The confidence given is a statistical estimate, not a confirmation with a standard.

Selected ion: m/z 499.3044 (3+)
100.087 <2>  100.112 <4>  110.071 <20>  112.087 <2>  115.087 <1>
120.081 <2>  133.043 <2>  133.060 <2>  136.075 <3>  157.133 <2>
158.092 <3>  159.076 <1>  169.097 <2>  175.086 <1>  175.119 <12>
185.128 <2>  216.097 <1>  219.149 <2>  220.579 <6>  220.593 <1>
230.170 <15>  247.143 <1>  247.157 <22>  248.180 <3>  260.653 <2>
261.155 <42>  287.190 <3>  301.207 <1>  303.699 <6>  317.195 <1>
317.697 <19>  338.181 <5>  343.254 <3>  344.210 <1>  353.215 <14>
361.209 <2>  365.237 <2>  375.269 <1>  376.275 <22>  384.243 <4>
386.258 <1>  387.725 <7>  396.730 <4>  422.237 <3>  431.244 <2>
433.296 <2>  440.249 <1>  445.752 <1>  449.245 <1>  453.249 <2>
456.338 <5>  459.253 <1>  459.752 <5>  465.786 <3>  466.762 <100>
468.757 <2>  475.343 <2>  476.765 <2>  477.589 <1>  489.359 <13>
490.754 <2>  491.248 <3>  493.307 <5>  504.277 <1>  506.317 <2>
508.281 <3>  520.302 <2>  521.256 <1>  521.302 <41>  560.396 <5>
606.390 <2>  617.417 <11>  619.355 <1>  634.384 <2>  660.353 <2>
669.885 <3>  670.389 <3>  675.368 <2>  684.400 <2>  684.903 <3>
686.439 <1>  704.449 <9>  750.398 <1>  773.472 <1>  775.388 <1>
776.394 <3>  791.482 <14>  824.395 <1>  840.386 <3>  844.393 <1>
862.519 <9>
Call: [TMT6plex]-GPHIASSGALK[TMT6plex]
Reliability: very strong, 99%
Formula: C61[13C]8H116N16[15N]2O18; Precursor error: -0.7 ppm; Explained intensity: 51%; Cleavages seen: 10 of 10; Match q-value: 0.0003; Precursor neutral mass: 1494.891 Da
Peak identities: {"110.071": "H immonium", "157.133": "IA-CO internal", "159.076": "AS internal", "185.128": "IA internal", "216.097": "SGA internal", "230.170": "tag ion", "261.155": "b3++", "287.190": "b1", "317.697": "b4++", "344.210": "b5-H2O++", "353.215": "b5++", "376.275": "y1", "384.243": "b2", "387.725": "b6-H2O++", "396.730": "b6++", "431.244": "b7-H2O++", "440.249": "b7++", "459.752": "b8-H2O++", "468.757": "b8++", "489.359": "y2", "504.277": "b9++", "521.302": "b3", "560.396": "y3", "606.390": "a4", "617.417": "y4", "634.384": "b4", "686.439": "y5-H2O", "704.449": "y5", "773.472": "y6-H2O", "791.482": "y6", "862.519": "y7"}

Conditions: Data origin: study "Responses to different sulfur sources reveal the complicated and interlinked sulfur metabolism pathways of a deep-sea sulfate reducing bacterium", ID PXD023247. Sample origin: Oceanidesulfovibrio marinus. Proteolysis: trypsin. Instrument: Q Exactive Plus (fragmentation by HCD).